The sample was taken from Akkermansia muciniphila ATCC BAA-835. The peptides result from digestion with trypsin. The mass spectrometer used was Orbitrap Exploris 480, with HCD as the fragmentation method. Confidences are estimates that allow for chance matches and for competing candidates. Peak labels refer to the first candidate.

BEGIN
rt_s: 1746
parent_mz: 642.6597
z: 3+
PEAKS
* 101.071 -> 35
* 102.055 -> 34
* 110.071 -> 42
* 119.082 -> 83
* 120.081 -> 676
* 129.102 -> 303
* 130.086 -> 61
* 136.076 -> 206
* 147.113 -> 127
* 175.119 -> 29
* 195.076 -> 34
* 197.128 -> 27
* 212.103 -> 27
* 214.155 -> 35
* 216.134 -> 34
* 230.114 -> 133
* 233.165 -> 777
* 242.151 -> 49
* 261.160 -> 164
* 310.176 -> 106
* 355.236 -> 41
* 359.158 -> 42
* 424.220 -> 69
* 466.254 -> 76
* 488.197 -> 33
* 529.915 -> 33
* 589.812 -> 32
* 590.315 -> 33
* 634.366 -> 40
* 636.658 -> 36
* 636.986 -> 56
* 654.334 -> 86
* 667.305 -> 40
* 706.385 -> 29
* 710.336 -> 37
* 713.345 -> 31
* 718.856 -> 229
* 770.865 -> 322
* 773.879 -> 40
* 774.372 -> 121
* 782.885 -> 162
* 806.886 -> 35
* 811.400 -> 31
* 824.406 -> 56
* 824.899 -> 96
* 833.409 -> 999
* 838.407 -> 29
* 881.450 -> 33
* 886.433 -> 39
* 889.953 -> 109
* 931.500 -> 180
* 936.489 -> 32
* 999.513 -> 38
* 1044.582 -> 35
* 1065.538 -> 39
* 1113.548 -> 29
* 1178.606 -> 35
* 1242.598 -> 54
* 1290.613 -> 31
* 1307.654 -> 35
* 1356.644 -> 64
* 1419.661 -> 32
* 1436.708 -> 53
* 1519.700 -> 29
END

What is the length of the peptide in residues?
15 residues long.

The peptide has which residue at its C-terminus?
Lysine, symbol K.

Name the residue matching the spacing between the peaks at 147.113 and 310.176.
The two peaks differ by 163.063; this matches tyrosine (Y), residue mass 163.063.

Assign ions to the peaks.
imm Q: 101.071
imm E: 102.055
imm F: 120.081
y1-18: 129.102
y1-17: 130.086
imm Y: 136.076
y1: 147.113
int TQ-18: 212.103
int TQ: 230.114
a2: 233.165
b2: 261.160
y2: 310.176
int TQE: 359.158
y3: 424.220
int TQEE: 488.197
y9^2: 589.812
y9^2 iso1: 590.315
prec-18^3: 636.658
prec-17^3: 636.986
y10^2: 654.334
y5: 667.305
y11-17^2: 710.336
y11^2: 718.856
y12-18^2: 773.879
y12-17^2: 774.372
y12^2: 782.885
y13-18^2: 824.406
y13-17^2: 824.899
y13^2: 833.409
y14^2: 889.953
y7: 936.489
y8: 1065.538
y10: 1307.654
y11: 1436.708

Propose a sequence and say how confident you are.
FITQEEIERINENYK
Est. probability: 99%

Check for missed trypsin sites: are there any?
After R9; 1 in total.

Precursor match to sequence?
The error is +2.2 ppm relative to the theoretical m/z of 642.6583.